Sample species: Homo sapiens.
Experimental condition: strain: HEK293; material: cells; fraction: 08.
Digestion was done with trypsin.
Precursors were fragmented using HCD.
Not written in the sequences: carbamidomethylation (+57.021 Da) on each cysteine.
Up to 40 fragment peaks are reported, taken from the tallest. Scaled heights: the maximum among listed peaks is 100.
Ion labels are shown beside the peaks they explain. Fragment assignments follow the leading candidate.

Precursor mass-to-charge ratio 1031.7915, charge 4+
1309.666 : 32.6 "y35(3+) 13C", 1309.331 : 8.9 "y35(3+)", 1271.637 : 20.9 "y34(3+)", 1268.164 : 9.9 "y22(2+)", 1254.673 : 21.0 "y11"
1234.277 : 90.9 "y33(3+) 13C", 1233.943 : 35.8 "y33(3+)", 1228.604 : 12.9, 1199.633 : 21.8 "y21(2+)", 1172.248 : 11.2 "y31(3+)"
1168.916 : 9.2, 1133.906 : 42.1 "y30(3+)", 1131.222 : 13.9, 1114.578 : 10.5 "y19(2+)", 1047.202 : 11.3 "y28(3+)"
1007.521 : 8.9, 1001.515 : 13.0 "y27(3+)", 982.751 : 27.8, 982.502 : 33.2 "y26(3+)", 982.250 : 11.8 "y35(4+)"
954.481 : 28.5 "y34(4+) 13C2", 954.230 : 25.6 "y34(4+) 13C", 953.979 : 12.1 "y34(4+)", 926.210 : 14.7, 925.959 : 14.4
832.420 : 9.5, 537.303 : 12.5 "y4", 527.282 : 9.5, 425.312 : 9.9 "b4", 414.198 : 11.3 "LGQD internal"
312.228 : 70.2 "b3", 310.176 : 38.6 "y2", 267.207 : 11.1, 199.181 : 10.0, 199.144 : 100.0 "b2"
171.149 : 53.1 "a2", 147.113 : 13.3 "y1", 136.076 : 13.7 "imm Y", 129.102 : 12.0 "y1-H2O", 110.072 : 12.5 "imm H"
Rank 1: VVILGQDPYHGPNQAHGLCFSVQRPVPPPPSLENIYK
P(correct): 90%
Chemical formula: C188H287N51O52S; Monoisotopic mass: 4123.1102 Da; Precursor error: +6.5 ppm; Share of listed intensity explained: 85%; Taxon: Homo sapiens; Measured neutral mass: 4123.137 Da